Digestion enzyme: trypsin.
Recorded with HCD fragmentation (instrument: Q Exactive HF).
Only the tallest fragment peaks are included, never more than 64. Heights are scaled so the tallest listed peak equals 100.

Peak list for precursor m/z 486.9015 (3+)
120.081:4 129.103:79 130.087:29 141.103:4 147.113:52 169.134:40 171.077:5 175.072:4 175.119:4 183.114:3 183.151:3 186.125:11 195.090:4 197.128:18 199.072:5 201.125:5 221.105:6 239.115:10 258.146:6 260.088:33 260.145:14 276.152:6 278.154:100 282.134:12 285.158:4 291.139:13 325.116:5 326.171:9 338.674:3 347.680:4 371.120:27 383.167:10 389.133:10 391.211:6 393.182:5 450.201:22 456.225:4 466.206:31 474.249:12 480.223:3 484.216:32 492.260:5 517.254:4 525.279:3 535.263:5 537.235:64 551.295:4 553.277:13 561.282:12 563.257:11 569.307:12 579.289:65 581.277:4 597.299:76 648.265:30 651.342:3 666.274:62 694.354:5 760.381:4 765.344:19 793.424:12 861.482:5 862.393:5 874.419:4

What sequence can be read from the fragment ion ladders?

Precursor (3+) at m/z 486.9015: neutral mass 1457.683 Da.

The y series goes from the C-terminus, and its starting value is water plus a proton (19.018):
y1 147.113: +128.095 = K
y2 278.154: +131.041 = M
y3 393.182: +115.028 = D
y4 450.201: +57.019 = G
y5 537.235: +87.034 = S
y6 666.274: +129.039 = E
y7 765.344: +99.070 = V
y8 862.393: +97.049 = P
Last y ion to whole peptide (MH+): 596.30 = a gap that this step does not resolve

b ions: N-terminus first, starting mass one proton (1.007):
b ion 383.167: +382.160 = a gap that this step does not resolve
b ion 484.216: +101.049 = T
b ion 597.299: +113.083 = L/I
b ion 694.354: +97.055 = P
b ion 793.424: +99.070 = V

Combined: [382.160 Da]TLPVESGDMK. These steps give only the mass of each gap. Mass does not tell L from I, so L stands for either.

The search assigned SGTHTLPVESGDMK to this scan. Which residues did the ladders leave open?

SGTH accounts for the 382.160 gap (calc. 382.160).
Whole peptide: calculated 1457.682 Da, measured 1457.683.

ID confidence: confident
Interpreted peaks:
y1-H2O+: 129.10
y1-NH3+: 130.09
y1+: 147.11
internal-PV-CO: 169.13
internal-PV: 197.13
internal-TH-H2O: 221.11
internal-TH: 239.12
internal-SGD: 260.09
y2-H2O+: 260.15
y2+: 278.15
internal-PVE: 326.17
b7-H2O++: 338.67
b7++: 347.68
b4+: 383.17
internal-ESGD: 389.13
y3+: 393.18
y4+: 450.20
b5-H2O+: 466.21
b5+: 484.22
y5+: 537.24
a6+: 569.31
b6-H2O+: 579.29
b6+: 597.30
y6-H2O+: 648.27
y6+: 666.27
b7+: 694.35
y7+: 765.34
b8+: 793.42
y8+: 862.39